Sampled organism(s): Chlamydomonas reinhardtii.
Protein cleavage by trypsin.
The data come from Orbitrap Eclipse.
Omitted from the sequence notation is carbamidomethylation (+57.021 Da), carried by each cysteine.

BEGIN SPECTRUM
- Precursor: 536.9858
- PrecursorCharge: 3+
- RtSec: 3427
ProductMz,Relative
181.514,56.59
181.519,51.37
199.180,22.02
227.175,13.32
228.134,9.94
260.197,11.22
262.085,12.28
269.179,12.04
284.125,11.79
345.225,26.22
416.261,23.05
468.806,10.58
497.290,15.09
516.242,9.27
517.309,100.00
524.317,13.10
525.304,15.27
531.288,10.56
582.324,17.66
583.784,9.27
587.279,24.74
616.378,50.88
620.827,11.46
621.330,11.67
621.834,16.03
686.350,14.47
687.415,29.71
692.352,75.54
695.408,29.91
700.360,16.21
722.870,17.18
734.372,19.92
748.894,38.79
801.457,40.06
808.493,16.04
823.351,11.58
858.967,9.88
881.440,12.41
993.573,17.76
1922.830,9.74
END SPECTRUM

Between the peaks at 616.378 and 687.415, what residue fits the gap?
The residue matching the gap of 71.037 is alanine (A), residue mass 71.037.

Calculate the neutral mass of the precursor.
1607.936 Da, where the mass equals 3 times (m/z − 1.00728).

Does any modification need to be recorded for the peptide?
No, nothing to report.

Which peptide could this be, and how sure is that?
{"GLKGPELLNAVTAGLR": "firm, 99%"}

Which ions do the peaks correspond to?
517.309 y_5 | 616.378 y_6 | 801.457 y_8 | 695.408 b_7 | 687.415 y_7 | 345.225 y_3 | 416.261 y_4 | 993.573 b_10 | 582.324 b_6 | 808.493 b_8 | 497.290 b_10 2+ | 284.125 internal-GPE

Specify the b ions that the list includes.
b6, b7, b8 and b10.

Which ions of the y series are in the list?
y3, y4, y5, y6, y7 and y8.

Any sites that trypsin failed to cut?
Yes, 1: after K3.

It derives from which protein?
ABC transporter domain-containing protein (CHLRE_14g618400v5, A0A2K3CXR7), residues 820 to 835.